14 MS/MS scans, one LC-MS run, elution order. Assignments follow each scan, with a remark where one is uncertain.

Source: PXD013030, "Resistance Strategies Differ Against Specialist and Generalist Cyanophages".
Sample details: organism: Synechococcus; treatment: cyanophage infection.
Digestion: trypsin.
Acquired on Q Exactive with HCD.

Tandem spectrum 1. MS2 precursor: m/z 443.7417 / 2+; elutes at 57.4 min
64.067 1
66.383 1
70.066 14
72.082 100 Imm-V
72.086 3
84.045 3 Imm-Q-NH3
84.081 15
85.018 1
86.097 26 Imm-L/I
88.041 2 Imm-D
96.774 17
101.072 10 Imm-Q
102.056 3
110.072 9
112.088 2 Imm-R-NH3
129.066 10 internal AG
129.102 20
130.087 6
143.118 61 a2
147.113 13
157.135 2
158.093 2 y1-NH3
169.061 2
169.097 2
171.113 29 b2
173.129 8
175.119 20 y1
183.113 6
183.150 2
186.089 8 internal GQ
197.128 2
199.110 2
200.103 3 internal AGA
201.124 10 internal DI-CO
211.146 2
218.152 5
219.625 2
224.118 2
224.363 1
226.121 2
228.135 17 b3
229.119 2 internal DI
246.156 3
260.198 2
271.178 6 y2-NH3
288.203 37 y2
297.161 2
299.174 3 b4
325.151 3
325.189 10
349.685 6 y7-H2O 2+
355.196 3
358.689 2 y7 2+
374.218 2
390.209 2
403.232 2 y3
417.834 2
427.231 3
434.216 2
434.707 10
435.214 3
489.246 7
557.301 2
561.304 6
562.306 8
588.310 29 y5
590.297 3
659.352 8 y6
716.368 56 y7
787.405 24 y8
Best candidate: VAGAGQDIR [0.99]
PTMs: none
Formula: C36H63N13O13
Calculated mass: 885.4668 Da

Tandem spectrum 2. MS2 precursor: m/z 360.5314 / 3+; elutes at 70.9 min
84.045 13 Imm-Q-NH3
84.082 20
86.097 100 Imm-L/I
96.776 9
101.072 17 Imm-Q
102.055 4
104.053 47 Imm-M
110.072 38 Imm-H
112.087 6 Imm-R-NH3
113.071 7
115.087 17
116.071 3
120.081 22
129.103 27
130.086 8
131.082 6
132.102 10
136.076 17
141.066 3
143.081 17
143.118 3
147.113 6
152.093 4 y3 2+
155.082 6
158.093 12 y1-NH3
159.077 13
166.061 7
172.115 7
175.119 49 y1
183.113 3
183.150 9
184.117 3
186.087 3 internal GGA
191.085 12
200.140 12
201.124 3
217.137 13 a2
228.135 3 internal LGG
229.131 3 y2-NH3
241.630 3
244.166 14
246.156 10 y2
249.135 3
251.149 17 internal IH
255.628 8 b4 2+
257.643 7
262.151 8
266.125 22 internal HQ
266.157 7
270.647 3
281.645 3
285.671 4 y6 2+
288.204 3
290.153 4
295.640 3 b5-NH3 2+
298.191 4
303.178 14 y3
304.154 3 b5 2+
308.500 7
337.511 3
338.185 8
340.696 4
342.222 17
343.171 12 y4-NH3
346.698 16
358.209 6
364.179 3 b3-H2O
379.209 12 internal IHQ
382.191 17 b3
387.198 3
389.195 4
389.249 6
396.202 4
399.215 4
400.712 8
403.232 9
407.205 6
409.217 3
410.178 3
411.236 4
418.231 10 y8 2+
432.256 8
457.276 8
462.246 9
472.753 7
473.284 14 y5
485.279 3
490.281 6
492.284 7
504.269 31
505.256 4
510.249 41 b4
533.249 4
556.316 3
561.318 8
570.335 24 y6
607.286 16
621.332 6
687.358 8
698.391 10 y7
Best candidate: MIHQPLGGAR [0.99]
PTMs: none
Formula: C46H78N16O12S
Calculated mass: 1078.5706 Da

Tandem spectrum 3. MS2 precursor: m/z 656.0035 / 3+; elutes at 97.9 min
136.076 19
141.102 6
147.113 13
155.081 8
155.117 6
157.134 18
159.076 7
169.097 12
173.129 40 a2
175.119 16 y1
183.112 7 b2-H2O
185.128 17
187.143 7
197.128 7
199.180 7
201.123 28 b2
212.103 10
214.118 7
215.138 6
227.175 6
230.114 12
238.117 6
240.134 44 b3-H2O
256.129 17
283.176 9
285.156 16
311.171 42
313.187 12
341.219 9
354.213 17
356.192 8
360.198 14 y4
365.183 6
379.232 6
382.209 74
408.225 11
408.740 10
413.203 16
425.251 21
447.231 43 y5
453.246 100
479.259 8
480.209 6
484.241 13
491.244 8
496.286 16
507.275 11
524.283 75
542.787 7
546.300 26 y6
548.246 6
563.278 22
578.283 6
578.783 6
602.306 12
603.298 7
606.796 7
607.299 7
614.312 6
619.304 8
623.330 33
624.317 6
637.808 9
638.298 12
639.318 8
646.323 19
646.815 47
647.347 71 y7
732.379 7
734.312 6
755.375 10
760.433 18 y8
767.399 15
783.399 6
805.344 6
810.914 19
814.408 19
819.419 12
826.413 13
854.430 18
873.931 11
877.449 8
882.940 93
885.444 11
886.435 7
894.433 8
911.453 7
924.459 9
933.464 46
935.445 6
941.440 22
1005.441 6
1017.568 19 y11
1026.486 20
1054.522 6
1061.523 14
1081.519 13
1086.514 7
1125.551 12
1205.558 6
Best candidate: VTGSSGNTDQGSLITVSGGAR with an M+2 precursor [0.85]; or another sequence or form [0.15]
PTMs: none
Formula: C78H134N26O33
Calculated mass: 1962.9607 Da

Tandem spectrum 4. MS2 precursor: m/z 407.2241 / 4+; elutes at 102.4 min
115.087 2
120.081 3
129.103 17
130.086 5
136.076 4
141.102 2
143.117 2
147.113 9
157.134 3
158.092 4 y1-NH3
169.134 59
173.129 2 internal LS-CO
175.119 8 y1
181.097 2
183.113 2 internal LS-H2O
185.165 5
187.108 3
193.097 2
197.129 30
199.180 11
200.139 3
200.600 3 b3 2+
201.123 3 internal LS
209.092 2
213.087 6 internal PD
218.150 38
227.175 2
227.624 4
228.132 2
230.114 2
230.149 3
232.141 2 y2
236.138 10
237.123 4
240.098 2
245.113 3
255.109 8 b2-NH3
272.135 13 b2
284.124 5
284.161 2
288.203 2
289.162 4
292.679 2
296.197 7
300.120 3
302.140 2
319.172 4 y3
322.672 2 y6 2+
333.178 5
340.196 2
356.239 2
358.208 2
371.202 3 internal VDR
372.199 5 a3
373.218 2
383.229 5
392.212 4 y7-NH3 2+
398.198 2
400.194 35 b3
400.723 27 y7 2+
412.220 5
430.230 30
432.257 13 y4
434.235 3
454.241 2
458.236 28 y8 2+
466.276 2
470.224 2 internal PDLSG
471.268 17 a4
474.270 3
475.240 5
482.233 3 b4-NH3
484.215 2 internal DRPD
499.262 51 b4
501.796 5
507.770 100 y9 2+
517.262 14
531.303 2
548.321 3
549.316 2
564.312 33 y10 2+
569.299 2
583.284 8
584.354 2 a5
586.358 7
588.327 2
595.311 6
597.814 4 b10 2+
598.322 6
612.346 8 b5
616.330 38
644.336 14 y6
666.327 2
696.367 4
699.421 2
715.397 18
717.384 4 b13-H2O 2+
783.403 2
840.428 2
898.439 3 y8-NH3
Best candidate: DRQVLVDRPDLSGR [0.99]
PTMs: none
Formula: C67H116N24O23
Calculated mass: 1624.8645 Da

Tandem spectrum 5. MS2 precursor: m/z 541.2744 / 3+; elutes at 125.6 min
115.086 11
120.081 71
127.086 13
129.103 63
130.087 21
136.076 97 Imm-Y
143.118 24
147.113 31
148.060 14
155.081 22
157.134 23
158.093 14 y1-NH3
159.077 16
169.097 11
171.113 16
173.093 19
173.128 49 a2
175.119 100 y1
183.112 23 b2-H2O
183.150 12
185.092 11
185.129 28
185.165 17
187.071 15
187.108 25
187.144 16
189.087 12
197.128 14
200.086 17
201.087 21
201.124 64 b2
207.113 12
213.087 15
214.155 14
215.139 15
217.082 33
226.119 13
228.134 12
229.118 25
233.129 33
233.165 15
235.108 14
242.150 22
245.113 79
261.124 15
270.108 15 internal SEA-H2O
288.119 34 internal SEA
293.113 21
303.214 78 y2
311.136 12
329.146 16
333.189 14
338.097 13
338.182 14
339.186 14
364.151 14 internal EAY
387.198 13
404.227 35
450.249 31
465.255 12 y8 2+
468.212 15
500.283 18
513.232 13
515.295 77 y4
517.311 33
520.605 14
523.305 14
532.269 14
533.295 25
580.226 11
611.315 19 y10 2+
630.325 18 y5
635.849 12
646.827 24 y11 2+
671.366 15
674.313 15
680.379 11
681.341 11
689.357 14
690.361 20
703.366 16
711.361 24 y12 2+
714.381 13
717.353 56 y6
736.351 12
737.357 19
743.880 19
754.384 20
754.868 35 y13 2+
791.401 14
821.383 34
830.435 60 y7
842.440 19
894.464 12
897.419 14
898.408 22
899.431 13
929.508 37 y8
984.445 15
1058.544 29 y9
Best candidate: ISEAYEVLSDPDKR [0.99]
PTMs: none
Formula: C70H112N18O26
Calculated mass: 1620.7995 Da

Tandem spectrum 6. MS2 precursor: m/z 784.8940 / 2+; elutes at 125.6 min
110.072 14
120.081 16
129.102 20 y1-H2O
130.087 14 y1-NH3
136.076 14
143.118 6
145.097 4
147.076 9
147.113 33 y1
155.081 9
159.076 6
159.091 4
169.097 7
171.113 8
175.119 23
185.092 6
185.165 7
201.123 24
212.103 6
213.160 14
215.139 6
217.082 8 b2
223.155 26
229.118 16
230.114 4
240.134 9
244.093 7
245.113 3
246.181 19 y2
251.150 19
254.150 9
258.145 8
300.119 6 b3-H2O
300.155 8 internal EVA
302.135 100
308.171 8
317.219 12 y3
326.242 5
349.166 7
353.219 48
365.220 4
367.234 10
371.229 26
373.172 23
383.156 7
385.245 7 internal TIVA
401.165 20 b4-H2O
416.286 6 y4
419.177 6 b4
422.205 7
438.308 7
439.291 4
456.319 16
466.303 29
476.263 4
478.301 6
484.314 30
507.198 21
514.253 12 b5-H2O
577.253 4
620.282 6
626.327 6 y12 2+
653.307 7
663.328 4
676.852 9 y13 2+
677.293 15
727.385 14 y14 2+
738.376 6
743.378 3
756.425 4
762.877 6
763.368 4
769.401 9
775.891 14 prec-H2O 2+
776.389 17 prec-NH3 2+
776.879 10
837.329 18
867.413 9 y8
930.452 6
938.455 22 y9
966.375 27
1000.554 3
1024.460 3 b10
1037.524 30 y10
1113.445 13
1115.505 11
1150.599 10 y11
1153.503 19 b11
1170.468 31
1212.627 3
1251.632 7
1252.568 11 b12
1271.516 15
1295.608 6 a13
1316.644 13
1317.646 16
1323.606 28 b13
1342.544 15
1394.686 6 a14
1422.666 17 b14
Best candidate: DTTTIVAEGNEVAVK plus a sodium ion in place of a proton (+21.982 Da), site not determined [0.90]

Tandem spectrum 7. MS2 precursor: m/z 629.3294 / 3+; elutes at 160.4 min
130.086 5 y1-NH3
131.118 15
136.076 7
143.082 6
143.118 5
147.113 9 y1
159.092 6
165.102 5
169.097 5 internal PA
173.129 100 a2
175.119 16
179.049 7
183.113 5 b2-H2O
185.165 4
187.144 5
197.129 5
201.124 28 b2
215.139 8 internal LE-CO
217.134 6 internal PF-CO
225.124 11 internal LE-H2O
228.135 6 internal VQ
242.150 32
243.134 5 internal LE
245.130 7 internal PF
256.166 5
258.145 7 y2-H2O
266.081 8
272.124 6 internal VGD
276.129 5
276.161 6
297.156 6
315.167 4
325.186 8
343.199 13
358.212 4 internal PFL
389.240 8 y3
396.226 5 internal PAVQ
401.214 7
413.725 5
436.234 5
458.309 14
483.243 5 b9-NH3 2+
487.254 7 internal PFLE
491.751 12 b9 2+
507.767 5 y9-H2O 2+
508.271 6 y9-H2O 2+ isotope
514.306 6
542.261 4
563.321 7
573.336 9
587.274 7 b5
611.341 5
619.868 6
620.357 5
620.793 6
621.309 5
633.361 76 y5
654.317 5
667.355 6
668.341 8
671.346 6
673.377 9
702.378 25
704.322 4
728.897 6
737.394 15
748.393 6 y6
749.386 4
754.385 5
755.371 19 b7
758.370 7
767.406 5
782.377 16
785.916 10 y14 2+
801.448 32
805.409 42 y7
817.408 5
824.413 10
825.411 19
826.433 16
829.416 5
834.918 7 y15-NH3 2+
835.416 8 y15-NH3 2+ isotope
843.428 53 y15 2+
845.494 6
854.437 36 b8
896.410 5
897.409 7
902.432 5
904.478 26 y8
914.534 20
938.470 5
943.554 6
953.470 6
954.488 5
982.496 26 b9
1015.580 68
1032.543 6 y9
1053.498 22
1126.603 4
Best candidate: SLDDRPAVQVGDPFLEK [0.65]; or SIDDRPAVQVGDPFLEK [0.30]
The I/L forms fit the peaks equally well.

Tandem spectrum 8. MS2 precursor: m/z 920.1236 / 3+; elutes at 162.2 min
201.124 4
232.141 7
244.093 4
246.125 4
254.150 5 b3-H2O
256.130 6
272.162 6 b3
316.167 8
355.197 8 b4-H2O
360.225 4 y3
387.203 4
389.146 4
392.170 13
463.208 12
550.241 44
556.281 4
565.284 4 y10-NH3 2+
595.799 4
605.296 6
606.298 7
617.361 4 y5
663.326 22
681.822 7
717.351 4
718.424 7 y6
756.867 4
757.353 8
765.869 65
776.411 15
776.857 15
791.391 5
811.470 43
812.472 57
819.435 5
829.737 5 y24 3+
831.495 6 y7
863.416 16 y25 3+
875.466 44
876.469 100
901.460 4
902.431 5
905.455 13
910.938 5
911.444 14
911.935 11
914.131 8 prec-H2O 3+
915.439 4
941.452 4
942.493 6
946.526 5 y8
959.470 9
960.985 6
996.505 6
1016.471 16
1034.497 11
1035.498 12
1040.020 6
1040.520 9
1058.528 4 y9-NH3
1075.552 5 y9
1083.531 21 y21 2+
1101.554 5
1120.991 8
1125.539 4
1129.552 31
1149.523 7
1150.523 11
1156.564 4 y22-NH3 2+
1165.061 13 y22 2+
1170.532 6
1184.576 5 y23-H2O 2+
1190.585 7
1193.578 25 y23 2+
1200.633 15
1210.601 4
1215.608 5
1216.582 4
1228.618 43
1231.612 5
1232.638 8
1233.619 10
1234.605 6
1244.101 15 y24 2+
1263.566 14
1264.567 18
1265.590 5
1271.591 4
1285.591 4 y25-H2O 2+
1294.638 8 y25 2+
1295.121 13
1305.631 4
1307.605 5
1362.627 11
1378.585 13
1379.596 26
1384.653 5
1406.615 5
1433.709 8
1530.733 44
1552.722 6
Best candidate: GLTTGYESAVAIPSAGDAEDLTKENVK plus a sodium ion in place of a proton (+21.982 Da), site not determined [0.40]; or another sequence or form [0.60]

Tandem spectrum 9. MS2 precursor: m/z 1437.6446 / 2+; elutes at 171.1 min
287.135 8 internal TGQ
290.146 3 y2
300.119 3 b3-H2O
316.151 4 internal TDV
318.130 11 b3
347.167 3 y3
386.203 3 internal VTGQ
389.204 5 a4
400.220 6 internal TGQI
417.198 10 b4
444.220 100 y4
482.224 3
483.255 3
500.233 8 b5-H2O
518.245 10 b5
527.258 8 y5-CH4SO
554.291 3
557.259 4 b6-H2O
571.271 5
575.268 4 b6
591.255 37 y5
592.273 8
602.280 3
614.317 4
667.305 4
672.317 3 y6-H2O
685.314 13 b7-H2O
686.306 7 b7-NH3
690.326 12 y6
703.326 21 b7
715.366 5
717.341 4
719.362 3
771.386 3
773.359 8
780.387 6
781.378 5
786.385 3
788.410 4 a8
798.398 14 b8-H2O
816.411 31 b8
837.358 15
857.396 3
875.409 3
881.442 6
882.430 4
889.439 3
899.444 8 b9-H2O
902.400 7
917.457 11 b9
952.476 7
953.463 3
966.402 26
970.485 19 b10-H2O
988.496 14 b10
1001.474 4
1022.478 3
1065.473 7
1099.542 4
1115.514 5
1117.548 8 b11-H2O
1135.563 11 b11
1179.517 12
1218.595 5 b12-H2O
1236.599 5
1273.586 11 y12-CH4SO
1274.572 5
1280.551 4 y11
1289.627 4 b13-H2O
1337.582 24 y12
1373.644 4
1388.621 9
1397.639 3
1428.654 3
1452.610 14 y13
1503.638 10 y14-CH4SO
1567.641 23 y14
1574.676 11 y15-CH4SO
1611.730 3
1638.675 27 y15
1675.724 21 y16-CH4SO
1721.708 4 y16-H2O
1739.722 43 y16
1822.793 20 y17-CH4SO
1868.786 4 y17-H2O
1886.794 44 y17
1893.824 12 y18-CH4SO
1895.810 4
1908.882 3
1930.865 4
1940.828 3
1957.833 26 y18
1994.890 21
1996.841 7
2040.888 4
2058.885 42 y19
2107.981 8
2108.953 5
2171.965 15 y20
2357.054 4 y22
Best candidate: TTDVTGQITAFTADDGSSVEM(cam)VM(ox)PGDR [0.35]; or TTDVTGQITAFTADDGSSVE(cam)MVM(ox)PGDR [0.35]; or another sequence or form [0.30]
Positional isomers that this scan does not fully resolve.

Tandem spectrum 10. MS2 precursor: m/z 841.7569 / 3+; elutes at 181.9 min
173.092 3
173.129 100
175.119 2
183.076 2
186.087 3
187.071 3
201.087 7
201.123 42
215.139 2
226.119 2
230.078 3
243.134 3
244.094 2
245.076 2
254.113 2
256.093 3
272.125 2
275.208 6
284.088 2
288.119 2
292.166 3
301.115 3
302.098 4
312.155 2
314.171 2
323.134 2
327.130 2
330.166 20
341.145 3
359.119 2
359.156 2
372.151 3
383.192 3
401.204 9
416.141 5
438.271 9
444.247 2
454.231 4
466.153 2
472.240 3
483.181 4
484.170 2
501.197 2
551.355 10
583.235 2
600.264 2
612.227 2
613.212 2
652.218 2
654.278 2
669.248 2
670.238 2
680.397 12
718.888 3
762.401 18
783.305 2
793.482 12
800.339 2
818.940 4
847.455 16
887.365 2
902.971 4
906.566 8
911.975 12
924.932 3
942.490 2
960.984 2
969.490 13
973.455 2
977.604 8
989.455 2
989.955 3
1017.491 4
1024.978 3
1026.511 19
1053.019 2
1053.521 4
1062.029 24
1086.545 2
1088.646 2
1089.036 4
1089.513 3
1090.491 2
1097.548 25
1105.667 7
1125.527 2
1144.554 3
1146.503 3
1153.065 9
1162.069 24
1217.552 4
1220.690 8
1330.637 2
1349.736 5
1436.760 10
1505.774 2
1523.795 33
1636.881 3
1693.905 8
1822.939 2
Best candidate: no peptide assigned

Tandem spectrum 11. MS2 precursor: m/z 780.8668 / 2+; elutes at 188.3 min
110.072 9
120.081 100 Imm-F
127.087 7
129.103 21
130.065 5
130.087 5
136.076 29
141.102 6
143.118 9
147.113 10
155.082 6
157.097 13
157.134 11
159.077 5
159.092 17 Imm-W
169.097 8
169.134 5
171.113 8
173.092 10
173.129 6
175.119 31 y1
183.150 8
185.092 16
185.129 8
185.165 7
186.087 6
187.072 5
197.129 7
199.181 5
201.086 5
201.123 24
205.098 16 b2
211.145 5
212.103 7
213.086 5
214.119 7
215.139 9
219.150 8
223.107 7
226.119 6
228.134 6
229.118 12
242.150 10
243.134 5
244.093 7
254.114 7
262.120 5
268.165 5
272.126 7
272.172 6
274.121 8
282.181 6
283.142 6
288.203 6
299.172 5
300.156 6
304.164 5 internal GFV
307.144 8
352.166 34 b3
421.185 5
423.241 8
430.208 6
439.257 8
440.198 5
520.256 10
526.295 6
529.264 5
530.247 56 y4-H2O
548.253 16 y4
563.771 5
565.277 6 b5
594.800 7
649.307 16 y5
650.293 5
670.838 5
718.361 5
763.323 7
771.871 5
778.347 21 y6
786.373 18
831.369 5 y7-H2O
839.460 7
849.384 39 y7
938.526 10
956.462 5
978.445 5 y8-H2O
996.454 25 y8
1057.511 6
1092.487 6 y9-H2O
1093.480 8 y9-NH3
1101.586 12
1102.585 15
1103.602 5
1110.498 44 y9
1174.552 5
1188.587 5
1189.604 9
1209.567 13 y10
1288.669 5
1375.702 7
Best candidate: FGFVNFAETW(ox)NGR [0.70]; or another sequence or form [0.30]

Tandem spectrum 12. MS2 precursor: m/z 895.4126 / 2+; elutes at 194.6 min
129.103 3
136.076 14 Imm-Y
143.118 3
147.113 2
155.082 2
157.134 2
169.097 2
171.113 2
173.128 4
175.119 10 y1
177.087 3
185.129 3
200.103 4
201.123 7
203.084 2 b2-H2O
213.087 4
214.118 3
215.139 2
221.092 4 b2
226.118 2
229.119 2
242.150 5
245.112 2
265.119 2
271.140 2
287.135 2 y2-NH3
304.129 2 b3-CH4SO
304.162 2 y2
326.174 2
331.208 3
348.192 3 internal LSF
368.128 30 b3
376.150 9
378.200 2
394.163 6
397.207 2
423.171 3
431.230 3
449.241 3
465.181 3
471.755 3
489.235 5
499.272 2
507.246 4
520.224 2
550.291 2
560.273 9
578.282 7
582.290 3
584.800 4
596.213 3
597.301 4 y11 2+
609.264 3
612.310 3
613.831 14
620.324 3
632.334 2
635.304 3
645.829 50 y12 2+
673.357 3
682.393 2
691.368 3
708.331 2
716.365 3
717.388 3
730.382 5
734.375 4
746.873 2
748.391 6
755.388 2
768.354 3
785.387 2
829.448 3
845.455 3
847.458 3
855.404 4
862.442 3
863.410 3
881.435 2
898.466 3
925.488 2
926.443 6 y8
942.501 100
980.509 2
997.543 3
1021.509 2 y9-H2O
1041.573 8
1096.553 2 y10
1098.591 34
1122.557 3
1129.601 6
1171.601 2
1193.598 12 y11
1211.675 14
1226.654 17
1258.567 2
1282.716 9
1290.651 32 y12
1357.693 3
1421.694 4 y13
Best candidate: GYM(ox)MPPGLSFVAMSER with an M+1 precursor [0.99]
PTMs: oxidation on M3
Formula: C78H121N19O23S3
Calculated mass: 1787.8045 Da

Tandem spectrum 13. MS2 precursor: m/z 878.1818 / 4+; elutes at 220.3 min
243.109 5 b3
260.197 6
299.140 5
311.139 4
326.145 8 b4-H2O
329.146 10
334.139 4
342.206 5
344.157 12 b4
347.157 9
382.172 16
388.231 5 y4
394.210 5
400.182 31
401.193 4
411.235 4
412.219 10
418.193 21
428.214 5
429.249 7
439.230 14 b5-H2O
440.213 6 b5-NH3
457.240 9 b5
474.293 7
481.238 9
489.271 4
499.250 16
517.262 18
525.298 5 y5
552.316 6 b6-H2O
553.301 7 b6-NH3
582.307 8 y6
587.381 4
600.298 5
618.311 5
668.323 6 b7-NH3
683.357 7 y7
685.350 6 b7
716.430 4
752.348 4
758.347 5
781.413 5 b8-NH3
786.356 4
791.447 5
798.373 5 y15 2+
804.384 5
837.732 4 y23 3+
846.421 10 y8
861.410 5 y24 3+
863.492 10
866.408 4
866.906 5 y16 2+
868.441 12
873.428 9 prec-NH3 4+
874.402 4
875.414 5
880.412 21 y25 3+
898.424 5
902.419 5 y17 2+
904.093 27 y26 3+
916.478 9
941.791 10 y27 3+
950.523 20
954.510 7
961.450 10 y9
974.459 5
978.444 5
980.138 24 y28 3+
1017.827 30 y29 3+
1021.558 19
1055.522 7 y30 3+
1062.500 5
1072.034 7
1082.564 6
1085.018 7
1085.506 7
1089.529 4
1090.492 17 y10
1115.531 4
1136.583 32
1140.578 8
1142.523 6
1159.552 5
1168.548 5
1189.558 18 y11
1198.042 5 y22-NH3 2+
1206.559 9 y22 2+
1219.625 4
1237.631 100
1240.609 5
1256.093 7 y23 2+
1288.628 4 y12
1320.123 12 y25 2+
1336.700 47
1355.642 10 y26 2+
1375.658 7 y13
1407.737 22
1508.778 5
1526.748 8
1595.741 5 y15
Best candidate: AGNTLLDIAGAVEDHVKAHGYSVVEDYTGHGVGR with an M+2 precursor [0.90]
PTMs: none
Formula: C152H235N45O51
Calculated mass: 3506.7179 Da

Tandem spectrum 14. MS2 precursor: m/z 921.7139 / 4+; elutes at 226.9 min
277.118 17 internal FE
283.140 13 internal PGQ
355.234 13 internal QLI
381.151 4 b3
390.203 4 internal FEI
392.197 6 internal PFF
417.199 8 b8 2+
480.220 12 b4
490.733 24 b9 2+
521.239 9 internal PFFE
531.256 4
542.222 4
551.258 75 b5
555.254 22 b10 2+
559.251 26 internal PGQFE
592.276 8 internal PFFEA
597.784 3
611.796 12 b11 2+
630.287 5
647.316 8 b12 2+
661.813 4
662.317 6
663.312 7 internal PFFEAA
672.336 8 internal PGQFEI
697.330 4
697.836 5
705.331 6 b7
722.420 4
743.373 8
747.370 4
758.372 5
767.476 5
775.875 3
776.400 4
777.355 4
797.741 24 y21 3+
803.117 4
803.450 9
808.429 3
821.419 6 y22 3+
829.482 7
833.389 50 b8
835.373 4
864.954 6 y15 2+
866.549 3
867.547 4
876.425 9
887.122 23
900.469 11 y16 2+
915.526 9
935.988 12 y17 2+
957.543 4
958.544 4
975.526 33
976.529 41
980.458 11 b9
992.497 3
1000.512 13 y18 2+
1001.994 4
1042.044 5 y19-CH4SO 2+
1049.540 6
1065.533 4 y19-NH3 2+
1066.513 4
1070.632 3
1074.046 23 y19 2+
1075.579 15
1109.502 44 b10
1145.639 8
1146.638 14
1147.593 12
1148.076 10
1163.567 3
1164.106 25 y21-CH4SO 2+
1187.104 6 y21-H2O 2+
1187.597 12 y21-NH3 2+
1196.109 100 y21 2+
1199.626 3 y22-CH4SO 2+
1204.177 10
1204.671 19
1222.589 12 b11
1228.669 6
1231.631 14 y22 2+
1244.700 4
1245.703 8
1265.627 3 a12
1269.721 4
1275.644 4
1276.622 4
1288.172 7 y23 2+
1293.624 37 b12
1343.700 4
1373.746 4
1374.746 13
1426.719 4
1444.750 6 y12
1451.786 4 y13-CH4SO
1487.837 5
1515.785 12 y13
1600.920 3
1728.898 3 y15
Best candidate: HNEVAPGQFEIAPFFEAANVASDH(ox)QQLIM(ox)TVLK [0.65]; or another sequence or form [0.35]